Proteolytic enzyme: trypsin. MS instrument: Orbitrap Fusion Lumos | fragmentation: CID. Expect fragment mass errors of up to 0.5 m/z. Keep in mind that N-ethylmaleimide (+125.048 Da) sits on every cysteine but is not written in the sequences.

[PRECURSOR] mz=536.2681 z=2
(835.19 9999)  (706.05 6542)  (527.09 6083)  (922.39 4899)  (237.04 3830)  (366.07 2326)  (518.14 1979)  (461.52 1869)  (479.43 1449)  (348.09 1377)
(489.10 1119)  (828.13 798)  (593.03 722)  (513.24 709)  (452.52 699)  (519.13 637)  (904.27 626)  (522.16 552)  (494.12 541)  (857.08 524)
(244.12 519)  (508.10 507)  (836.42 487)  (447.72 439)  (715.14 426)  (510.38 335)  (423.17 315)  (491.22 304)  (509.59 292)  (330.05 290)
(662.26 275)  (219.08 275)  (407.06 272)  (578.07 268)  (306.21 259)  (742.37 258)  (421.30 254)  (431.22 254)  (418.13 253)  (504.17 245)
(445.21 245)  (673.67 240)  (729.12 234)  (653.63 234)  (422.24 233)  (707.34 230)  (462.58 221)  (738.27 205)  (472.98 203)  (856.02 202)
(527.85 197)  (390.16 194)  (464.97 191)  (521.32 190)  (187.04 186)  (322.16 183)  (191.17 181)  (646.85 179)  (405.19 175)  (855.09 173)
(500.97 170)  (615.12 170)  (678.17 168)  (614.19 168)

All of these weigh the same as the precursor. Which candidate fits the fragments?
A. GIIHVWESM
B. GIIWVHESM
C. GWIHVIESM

GWIHVIESM, choice C.

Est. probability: 0.99
Labelled peaks: 237.04: y2, 244.12: b2, 348.09: y3-H2O, 366.07: y3, 461.52: b8++, 479.43: y4, 494.12: b4, 527.09: prec-H2O++, 578.07: y5, 706.05: b6, 715.14: y6, 835.19: b7, 904.27: b8-H2O, 922.39: b8